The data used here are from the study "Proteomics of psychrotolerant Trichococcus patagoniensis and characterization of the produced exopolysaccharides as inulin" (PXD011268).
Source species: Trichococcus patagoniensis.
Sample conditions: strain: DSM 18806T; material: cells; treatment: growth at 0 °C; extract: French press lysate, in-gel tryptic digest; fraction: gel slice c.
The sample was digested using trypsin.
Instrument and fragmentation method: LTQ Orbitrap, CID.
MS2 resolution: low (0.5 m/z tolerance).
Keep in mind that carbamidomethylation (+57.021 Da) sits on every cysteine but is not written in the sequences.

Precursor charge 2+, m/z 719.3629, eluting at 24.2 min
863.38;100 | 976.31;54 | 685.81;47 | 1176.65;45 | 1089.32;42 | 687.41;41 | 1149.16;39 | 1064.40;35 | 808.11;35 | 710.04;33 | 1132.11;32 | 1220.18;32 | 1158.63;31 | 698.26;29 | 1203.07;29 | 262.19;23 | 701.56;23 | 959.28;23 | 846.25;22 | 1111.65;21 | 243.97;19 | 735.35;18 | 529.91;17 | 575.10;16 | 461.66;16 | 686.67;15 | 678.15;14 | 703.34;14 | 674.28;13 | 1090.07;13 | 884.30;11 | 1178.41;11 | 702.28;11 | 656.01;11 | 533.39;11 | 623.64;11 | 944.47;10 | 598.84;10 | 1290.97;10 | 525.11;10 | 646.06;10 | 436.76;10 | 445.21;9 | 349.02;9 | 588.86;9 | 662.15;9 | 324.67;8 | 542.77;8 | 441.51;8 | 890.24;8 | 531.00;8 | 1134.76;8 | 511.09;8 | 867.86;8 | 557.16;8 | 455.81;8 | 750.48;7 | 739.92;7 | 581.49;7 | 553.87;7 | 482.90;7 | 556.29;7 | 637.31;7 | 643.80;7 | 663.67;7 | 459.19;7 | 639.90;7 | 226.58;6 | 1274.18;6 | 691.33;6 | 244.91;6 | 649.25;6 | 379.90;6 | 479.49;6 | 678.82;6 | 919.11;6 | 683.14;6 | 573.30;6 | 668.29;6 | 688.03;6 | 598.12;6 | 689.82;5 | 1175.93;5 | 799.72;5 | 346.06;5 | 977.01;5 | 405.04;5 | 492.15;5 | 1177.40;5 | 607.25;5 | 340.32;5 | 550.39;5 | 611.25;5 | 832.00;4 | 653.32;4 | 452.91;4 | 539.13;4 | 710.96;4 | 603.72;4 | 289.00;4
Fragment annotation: 289.00 y3, 459.19 y5, 735.35 y7, 863.38 y8, 976.31 y9, 1089.32 y10, 1176.65 y11, 588.86 y11²⁺, 349.02 b3, 575.10 b5, 703.34 b6, 1149.16 b10, 1220.18 b11, 846.25 y8-NH3, 959.28 y9-NH3, 243.97 b2-H2O, 557.16 b5-H2O, 710.04 precursor-H2O²⁺
Possible identities:
- M[+15.9949]NSLLQEM[+15.9949]GIAAK: secure
Share of listed intensity explained: 36%; Bonds covered: 8 of 12; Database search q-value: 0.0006; Protein: Gamma-glutamyl phosphate reductase (proA, A0A2T5IFT1)